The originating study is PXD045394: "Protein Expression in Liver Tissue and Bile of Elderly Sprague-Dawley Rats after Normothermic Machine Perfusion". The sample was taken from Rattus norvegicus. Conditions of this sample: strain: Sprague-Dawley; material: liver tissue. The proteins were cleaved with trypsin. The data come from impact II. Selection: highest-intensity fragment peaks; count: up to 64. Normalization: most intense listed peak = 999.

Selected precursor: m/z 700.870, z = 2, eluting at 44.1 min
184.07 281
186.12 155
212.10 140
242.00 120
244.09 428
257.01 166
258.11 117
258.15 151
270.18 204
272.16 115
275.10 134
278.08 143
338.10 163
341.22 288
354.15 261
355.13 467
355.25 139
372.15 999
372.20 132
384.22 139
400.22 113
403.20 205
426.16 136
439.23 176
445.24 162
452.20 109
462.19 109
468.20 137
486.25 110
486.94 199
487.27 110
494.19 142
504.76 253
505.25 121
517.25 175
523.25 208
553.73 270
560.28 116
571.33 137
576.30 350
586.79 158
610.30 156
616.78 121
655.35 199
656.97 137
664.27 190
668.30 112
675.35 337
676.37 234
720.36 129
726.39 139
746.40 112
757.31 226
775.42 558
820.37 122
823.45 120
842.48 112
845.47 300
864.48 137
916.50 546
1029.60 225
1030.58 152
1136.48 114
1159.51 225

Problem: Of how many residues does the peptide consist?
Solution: It contains 13 residues.

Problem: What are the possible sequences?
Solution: NEQLAAVVAETQK (99%)

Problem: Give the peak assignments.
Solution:
mz,ion
372.15,b3
916.50,y9
355.13,b3-NH3
244.09,b2
576.30,y5
845.47,y8
341.22,AAVV internal
354.15,b3-H2O
1029.60,y10
726.39,b7
468.20,b4-NH3

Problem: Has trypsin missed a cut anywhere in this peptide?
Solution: No site was missed.

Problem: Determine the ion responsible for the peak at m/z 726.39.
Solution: It is b7 at m/z 726.39: the first 7 residues (NEQLAAV), charge 1+.

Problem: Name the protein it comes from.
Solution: Arginase-1 (Arg1, P07824), residues 77 to 89.